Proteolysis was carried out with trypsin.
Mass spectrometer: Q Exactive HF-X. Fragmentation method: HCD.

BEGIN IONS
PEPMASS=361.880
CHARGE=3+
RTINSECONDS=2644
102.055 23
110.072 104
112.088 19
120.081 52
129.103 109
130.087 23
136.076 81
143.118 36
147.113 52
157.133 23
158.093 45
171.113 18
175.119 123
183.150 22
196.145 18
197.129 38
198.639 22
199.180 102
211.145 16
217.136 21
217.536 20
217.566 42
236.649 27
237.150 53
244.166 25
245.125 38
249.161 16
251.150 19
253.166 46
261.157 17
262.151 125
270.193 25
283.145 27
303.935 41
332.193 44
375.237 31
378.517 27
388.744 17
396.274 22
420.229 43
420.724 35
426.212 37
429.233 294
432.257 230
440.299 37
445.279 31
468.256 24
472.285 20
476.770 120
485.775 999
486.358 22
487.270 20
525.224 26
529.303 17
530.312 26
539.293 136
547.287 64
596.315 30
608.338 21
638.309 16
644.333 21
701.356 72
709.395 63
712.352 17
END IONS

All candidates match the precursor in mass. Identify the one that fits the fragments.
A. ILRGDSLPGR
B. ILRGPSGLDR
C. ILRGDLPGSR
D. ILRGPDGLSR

(D)
Looking at matched b and y ions, we get 7 for A, 7 for B, 8 for C and 11 for D.

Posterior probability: 99%
Labelled peaks: imm(R-NH3) at 112.088 | internal GL-CO at 143.118 | y1-NH3 at 158.093 | internal GL at 171.113 | y1 at 175.119 | a2 at 199.180 | y2-NH3 at 245.125 | y2 at 262.151 | internal LR at 270.193 | y3 at 375.237 | y8-H2O^2 at 420.229 | y8-NH3^2 at 420.724 | internal RGPD at 426.212 | y8^2 at 429.233 | y4 at 432.257 | b4 at 440.299 | y9-H2O^2 at 476.770 | y9^2 at 485.775 | y5 at 547.287 | y6 at 644.333 | y7 at 701.356 | b7 at 709.395